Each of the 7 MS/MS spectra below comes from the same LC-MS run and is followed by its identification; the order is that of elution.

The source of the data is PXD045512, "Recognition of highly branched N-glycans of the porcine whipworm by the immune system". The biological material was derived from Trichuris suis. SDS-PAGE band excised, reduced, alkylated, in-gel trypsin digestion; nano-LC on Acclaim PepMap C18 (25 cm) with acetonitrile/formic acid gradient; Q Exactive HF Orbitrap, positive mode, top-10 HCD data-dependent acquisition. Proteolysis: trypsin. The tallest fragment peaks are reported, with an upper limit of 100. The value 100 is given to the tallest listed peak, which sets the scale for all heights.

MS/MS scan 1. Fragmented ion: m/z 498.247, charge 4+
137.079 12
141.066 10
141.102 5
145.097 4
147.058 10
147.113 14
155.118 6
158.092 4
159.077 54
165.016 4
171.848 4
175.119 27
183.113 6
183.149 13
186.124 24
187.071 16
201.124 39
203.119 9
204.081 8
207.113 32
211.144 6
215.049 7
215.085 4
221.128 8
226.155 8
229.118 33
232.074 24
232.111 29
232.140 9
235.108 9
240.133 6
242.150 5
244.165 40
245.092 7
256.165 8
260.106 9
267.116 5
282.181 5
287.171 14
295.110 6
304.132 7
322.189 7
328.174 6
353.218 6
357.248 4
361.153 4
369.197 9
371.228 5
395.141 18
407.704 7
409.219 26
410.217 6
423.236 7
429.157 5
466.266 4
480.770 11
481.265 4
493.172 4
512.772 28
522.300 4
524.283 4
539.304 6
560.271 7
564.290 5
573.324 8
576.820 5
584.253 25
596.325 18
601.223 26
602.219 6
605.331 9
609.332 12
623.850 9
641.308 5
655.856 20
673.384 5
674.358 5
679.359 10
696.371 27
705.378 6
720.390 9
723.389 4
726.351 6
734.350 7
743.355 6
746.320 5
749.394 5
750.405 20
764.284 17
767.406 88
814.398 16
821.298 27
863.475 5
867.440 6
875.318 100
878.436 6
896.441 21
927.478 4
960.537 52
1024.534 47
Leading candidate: DAYAC(cam)VTGKPIAM(ox)GGIHGR
ID confidence: very high
Taxon: Trichuris suis | Residues whose order the peaks leave open: D1-A2, Y3-C5, G15-I16
Matched peaks:
y1-NH3 158.092
a2 159.077
y1 175.119
b2 187.071
y2 232.140
internal PIA 282.181
internal TGK 287.171
internal C(cam)VT 361.153
y3 369.197
internal YAC(cam) 395.141
y8(2+) 407.704
y10-CH4SO(2+) 480.770
y10(2+) 512.772
y5 539.304
y11(2+) 576.820
y6 596.325
y12(2+) 605.331
y13-CH4SO(2+) 623.850
y13(2+) 655.856
y14-CH4SO(2+) 673.384
y7-CH4SO 679.359
y14-H2O(2+) 696.371
y14(2+) 705.378
y7 743.355
b15-NH3(2+) 746.320
y8-CH4SO 750.405
y8 814.398
y9 927.478
y10-CH4SO 960.537
y10 1024.534
Likely co-fragmented peptide: VEASSVTFR (2+), giving b2 229.118, y2 322.189, y3 423.236, y4 522.300, y5 609.332, y7 767.406, y8 896.441

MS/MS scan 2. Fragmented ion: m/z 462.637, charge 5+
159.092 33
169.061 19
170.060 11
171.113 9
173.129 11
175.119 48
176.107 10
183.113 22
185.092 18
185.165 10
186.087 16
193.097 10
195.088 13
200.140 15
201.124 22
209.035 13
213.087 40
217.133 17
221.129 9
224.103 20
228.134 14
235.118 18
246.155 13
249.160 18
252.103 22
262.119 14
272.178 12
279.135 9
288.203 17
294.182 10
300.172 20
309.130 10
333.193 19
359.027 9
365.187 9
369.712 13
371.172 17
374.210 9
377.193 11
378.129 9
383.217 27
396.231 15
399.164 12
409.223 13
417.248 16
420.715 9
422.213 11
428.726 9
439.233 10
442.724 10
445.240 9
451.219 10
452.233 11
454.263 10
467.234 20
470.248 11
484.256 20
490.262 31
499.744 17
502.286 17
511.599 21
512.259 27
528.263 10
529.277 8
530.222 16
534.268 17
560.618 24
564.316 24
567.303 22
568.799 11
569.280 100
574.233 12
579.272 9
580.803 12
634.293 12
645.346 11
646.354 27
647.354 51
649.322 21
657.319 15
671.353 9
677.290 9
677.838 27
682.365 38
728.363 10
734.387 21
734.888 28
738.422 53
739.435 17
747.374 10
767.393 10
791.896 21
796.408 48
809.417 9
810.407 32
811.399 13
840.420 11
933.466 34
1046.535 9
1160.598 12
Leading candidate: LNGPFTPDLGHNIHNIGEHAR
ID confidence: very high
Taxon: Trichuris suis | Residues whose order the peaks leave open: L1-N2, G3-F5
Matched peaks:
y1 175.119
a2 200.140
b2 228.134
y2 246.155
internal GHN 309.130
b4-NH3 365.187
y3 383.217
internal LGHN 422.213
y12(3+) 452.233
y8(2+) 467.234
y4 512.259
y14(3+) 528.263
b5 529.277
y15(3+) 560.618
y5 569.280
y10(2+) 580.803
internal PDLGHN 634.293
y11(2+) 649.322
y12(2+) 677.838
y6 682.365
y13(2+) 734.387
y13(2+) 13C 734.888
y14(2+) 791.896
y7 796.408
y15(2+) 840.420
y8 933.466
y9 1046.535
y10 1160.598

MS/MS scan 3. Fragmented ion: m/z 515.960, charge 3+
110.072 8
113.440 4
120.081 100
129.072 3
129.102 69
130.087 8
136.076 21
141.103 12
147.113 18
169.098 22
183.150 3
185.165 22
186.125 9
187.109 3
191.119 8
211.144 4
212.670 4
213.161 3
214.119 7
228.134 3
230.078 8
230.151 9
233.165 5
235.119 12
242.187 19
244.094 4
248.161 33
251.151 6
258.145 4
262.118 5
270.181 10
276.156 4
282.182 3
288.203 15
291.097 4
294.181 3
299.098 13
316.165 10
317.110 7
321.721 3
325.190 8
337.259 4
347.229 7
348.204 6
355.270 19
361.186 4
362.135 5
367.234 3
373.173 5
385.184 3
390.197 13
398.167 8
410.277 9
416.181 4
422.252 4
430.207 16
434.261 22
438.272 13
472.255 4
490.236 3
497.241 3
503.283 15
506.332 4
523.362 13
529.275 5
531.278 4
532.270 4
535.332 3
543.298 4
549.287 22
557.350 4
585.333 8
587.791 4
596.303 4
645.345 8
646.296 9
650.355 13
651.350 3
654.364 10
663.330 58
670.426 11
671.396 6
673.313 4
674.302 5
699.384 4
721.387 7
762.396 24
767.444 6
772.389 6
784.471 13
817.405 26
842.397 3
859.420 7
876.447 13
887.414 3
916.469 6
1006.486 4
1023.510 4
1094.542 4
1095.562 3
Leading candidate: LKIPAFNVNDSVTK
ID confidence: very high
Taxon: Trichuris suis | Residues whose order the peaks leave open: L1-K2
Matched peaks:
imm F 120.081
y1-H2O 129.102
y1-NH3 130.087
internal PA-CO 141.103
y1 147.113
internal PA 169.098
internal IP-CO 183.150
internal NV-CO 186.125
internal SV 187.109
internal IP 211.144
internal NV 214.119
internal ND 230.078
y2-H2O 230.151
b2 242.187
y2 248.161
internal FN 262.118
internal IPA 282.182
internal NDS-H2O 299.098
internal PAF 316.165
internal NDS 317.110
b3-H2O 337.259
y3 347.229
b3 355.270
internal FNV 361.186
internal KIPA 410.277
y8-NH3(2+) 430.207
y4 434.261
b5-NH3 506.332
b5 523.362
internal PAFNV 529.275
y5-H2O 531.278
y5 549.287
y11-NH3(2+) 587.791
y11(2+) 596.303
y6-NH3 646.296
y6 663.330
b6 670.426
y7 762.396
b7-NH3 767.444
b7 784.471
y8-NH3 859.420
y8 876.447
y9-NH3 1006.486
y9 1023.510
y10 1094.542

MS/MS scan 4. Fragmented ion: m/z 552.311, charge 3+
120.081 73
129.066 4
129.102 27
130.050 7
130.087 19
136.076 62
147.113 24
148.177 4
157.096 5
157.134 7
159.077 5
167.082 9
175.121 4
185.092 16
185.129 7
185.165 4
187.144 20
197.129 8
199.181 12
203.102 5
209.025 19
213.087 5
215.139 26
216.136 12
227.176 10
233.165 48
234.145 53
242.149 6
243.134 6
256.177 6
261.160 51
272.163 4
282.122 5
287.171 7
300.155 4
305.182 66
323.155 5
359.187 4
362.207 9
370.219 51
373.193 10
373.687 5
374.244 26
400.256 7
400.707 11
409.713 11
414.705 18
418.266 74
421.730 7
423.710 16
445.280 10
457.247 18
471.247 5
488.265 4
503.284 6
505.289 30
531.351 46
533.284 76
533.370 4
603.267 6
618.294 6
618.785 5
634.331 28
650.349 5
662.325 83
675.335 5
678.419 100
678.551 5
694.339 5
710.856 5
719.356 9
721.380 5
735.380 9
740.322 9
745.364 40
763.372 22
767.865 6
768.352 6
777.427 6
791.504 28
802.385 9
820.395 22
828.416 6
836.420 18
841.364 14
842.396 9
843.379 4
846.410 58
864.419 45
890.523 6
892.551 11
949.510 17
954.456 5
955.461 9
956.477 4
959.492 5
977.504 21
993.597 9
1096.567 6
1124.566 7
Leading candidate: RVNYETTLFIIASK
ID confidence: very high
Taxon: Trichuris suis | Residues whose order the peaks leave open: R1-V2
Matched peaks:
b2-NH3(2+) 120.081
y1-H2O 129.102
y1-NH3 130.087
imm Y 136.076
y1 147.113
internal IA-CO 157.134
internal AS 159.077
internal TT-H2O 185.092
internal IA 185.129
internal TL-CO 187.144
internal TL-H2O 197.129
internal II-CO 199.181
internal TT 203.102
internal TL 215.139
y2-H2O 216.136
internal II 227.176
internal LF-CO 233.165
y2 234.145
b2 256.177
internal LF 261.160
y3-H2O 287.171
y3 305.182
b5-NH3(2+) 323.155
internal TLF 362.207
b3 370.219
internal LFI 374.244
y4-H2O 400.256
y4 418.266
b7-H2O(2+) 423.710
internal FIIA 445.280
a4 505.289
y5 531.351
b4 533.284
a5 634.331
b5 662.325
y6 678.419
a6 735.380
b6-H2O 745.364
b6 763.372
y7 791.504
a7 836.420
b7-H2O 846.410
b7 864.419
y8 892.551
a8 949.510
b8-H2O 959.492
b8 977.504
y9 993.597
b9 1124.566

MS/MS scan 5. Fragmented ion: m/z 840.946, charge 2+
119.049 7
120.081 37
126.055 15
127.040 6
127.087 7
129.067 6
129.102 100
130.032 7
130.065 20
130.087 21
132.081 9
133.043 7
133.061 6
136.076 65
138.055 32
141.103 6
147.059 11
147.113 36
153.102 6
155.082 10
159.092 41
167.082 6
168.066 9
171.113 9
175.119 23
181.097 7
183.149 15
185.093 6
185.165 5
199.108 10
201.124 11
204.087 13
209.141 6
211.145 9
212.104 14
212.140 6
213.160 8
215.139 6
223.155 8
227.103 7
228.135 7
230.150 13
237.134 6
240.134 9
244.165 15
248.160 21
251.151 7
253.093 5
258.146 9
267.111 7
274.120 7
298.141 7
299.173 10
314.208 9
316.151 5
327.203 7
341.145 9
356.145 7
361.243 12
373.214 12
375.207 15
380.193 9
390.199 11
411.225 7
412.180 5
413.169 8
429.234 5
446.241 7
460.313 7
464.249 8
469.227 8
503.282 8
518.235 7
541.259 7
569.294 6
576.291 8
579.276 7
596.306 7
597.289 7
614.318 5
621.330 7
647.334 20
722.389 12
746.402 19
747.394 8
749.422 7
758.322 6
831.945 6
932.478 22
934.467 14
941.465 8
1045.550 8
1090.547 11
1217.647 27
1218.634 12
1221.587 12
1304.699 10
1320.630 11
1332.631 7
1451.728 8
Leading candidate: KTFSPEEISAMVLTK
ID confidence: very high
Residues whose order the peaks leave open: K1-T2, P5-I8, S9-A10
Matched peaks:
imm F 120.081
y1-H2O 129.102
y1-NH3 130.087
y1 147.113
b2-H2O 212.140
b2 230.150
y2 248.160
internal VLT 314.208
internal PEE 356.145
y3 361.243
y7(2+) 375.207
b4-H2O 446.241
y4 460.313
b4 464.249
internal PEEI 469.227
y7 749.422
precursor-H2O(2+) 831.945
b8 932.478
b10 1090.547
y11 1217.647
b11 1221.587
y12 1304.699
b12 1320.630
y13 1451.728

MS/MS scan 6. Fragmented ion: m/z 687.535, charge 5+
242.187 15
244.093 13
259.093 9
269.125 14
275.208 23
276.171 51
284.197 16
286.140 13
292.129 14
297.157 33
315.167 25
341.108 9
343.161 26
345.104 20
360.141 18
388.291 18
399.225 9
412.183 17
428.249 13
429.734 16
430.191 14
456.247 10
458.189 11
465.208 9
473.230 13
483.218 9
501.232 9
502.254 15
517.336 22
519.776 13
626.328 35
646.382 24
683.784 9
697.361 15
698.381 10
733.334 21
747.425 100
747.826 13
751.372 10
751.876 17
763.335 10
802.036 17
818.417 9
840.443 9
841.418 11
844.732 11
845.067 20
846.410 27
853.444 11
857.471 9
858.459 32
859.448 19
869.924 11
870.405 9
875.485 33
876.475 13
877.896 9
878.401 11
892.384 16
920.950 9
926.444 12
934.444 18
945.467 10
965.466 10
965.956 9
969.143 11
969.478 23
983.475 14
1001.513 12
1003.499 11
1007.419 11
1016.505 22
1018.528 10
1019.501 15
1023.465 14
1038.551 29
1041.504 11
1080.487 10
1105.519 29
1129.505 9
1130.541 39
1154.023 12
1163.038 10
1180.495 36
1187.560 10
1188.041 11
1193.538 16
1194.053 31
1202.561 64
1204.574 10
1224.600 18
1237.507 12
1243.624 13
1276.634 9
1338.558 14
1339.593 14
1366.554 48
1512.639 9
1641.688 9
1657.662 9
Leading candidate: ADGDGIILFKPFDDGRETFDGEYQTEELKK
ID confidence: very high
Taxon: Trichuris suis | Residues whose order the peaks leave open: A1-G3, D4-I6, I7-F9, G15-D20, G21-E22
Matched peaks:
b3 244.093
y2 275.208
internal GII 284.197
internal DGI 286.140
b4-H2O 341.108
internal GDGI 343.161
internal DGDG 345.104
internal TEE 360.141
y3 388.291
internal DGII 399.225
y7-NH3(2+) 429.734
y4 517.336
y8(2+) 519.776
y5 646.382
y6 747.425
y20(3+) 802.036
y21(3+) 844.732
y21(3+) 13C 845.067
y7-H2O 857.471
y7-NH3 858.459
y7 875.485
y16(2+) 965.466
b18-NH3(2+) 965.956
y24(3+) 969.143
y24(3+) 13C 969.478
y8 1038.551
y18(2+) 1080.487
b20(2+) 1105.519
y19(2+) 1154.023
y20-H2O(2+) 1193.538
y20-NH3(2+) 1194.053
y20(2+) 1202.561
y10 1224.600

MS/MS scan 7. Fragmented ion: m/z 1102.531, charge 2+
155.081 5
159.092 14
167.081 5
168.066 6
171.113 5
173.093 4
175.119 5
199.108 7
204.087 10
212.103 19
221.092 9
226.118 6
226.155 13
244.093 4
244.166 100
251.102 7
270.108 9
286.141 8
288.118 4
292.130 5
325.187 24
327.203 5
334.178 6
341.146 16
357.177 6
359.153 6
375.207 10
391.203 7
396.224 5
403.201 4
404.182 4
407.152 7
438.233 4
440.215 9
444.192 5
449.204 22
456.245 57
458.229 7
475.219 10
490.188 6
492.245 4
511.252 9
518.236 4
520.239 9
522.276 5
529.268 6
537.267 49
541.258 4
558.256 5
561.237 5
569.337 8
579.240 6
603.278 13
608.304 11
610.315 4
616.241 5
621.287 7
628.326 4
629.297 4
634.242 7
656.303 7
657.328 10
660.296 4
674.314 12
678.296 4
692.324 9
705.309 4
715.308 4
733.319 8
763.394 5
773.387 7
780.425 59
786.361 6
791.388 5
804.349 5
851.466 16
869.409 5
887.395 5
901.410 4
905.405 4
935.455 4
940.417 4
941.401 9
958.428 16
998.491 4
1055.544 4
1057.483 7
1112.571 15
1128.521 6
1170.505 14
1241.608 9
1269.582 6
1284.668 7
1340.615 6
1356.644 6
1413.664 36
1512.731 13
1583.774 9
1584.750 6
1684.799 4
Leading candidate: YGLDATAVGDEGGFAPNIPDPK
ID confidence: very high
Residues whose order the peaks leave open: Y1-G2, G13-F14, P16-N17, P19-D20, P21-K22
Matched peaks:
internal AT-H2O 155.081
internal GL 171.113
internal AT 173.093
internal PN 212.103
b2 221.092
y2-H2O 226.155
internal EGG 244.093
y2 244.166
internal DAT-H2O 270.108
internal GLD 286.141
internal DAT 288.118
internal PNI 325.187
b3 334.178
internal GLDA 357.177
internal DATA 359.153
internal APNI 396.224
y4-H2O 438.233
internal NIPD 440.215
b4 449.204
y4 456.245
a5 492.245
b5 520.239
internal PNIPD 537.267
y5 569.337
b6-H2O 603.278
b6 621.287
b7-H2O 674.314
b7 692.324
y7-NH3 763.394
b8-H2O 773.387
y7 780.425
b8 791.388
y8 851.466
y10 1055.544
y11 1112.571
y12 1241.608
y13 1356.644
y14 1413.664
y15 1512.731
y16 1583.774
y17 1684.799